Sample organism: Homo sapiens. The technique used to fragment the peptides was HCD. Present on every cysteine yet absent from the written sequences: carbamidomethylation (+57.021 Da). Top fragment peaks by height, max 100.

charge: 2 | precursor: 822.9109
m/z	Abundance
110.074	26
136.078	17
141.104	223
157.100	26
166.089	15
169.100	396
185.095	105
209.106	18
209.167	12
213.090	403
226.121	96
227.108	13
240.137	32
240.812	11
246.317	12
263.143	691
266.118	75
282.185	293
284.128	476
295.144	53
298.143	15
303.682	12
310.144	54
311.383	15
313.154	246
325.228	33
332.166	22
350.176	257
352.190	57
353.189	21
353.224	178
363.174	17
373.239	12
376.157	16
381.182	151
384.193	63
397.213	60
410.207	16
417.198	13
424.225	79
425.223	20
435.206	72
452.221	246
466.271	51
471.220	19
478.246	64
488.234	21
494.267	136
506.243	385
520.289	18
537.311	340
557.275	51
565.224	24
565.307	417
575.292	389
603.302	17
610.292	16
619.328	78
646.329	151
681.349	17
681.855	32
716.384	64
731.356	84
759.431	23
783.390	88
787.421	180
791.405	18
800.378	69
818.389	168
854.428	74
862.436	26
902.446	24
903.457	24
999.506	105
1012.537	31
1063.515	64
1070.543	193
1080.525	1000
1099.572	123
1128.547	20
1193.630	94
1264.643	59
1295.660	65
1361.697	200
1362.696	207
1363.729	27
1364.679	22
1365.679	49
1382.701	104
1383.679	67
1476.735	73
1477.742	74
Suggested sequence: APDPALPEAHAPQSPF (near certain)
Modified residues: none
Precursor error: +7.8 ppm
Protein's organism: Homo sapiens
Observed mass: 1643.807 Da
Residues whose order the peaks leave open: A1-P2, P7-E8, P12-Q13
Identified fragments: 110.074 is immonium H | 141.104 is a(2) | 157.100 is SP-CO internal | 166.089 is y(1) | 169.100 is b(2) | 185.095 is SP internal | 209.106 is AH internal | 213.090 is PD internal | 226.121 is PQ internal | 227.108 is PE internal | 263.143 is y(2) | 266.118 is b(3)-H2O | 282.185 is PAL internal | 284.128 is b(3) | 295.144 is PQS-H2O internal | 298.143 is PEA internal | 310.144 is PDP internal | 313.154 is PQS internal | 332.166 is y(3)-H2O | 350.176 is y(3) | 353.189 is a(4) | 363.174 is b(4)-H2O | 381.182 is b(4) | 384.193 is APQS internal | 397.213 is DPAL internal | 410.207 is PQSP internal | 424.225 is a(5) | 435.206 is PEAH internal | 452.221 is b(5) | 494.267 is PDPAL internal | 506.243 is PEAHA internal | 537.311 is a(6) | 557.275 is y(5)-H2O | 565.307 is b(6) | 575.292 is y(5) | 646.329 is y(6) | 681.349 is y(13)++ | 783.390 is y(7) | 791.405 is b(8) | 854.428 is y(8) | 862.436 is b(9) | 999.506 is b(10) | 1070.543 is b(11) | 1080.525 is y(10) | 1264.643 is y(12) | 1295.660 is b(13) | 1361.697 is y(13) | 1362.696 is y(13) M+1 | 1364.679 is b(14)-H2O | 1382.701 is b(14) | 1476.735 is y(14) | 1477.742 is y(14) M+1